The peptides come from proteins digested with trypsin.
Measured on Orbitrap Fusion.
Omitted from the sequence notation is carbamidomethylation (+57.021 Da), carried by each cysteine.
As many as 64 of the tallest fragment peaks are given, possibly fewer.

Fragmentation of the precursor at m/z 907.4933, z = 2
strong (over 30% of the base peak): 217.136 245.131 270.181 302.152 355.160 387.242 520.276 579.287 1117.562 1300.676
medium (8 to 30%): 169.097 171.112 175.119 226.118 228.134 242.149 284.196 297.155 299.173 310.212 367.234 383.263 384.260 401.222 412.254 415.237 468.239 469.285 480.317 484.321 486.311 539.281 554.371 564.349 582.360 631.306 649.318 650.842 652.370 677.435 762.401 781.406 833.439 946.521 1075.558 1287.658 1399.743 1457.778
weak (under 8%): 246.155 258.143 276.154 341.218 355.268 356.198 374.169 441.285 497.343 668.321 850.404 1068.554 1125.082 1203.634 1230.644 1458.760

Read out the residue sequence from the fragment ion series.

Precursor record: m/z 907.4933 | charge 2+ | neutral mass 1812.972 Da.

In the y series, reading runs from the C-terminus and begins at water plus a proton (19.018):
y2 276.154: +257.136 = possibly A + W, or E + K, or R + T (order not shown)
y4 520.276: +244.122 = possibly F + P, or L/I + M (order not shown)
y5 649.318: +129.042 = E
y6 762.401: +113.083 = L/I
y7 833.439: +71.038 = A
y8 946.521: +113.082 = L/I
y9 1075.558: +129.037 = E
y10 1203.634: +128.076 = Q
y11 1300.676: +97.042 = P
y12 1399.743: +99.067 = V
What is left from the last y ion to MH+: 414.24 = a stretch of undetermined residues

In the b series, reading runs from the N-terminus and begins at a proton (1.007):
b2 245.131: +244.124 = possibly F + P, or L/I + M (order not shown)
b3 302.152: +57.021 = G
b4 415.237: +113.085 = L/I

Together the steps give [244.124 Da]GLVPQELALE[244.122 Da][257.136 Da], with each open stretch written as its mass. I and L are not distinguished.

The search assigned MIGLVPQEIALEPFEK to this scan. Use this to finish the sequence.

MI accounts for the 244.124 gap (calc. 244.125).
PF accounts for the 244.122 gap (calc. 244.121).
EK accounts for the 257.136 gap (calc. 257.138).
The peptide's calculated mass is 1812.970 Da.

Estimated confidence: very strong
Ion assignments: a2 at 217.136; b2 at 245.131; y2-18 at 258.143; internal-GLV at 270.181; y2 at 276.154; internal-IGL at 284.196; b3 at 302.152; internal-LVP at 310.212; internal-PQE at 355.160; internal-GLVP at 367.234; internal-EPF at 374.169; internal-IGLV at 383.263; a4 at 387.242; b4 at 415.237; y4 at 520.276; internal-PQEIA at 539.281; y5-18 at 631.306; y5 at 649.318; y11^2 at 650.842; internal-PQEIAL at 652.370; y6 at 762.401; y7 at 833.439; y8 at 946.521; y9 at 1075.558; y10 at 1203.634; y11 at 1300.676; y12 at 1399.743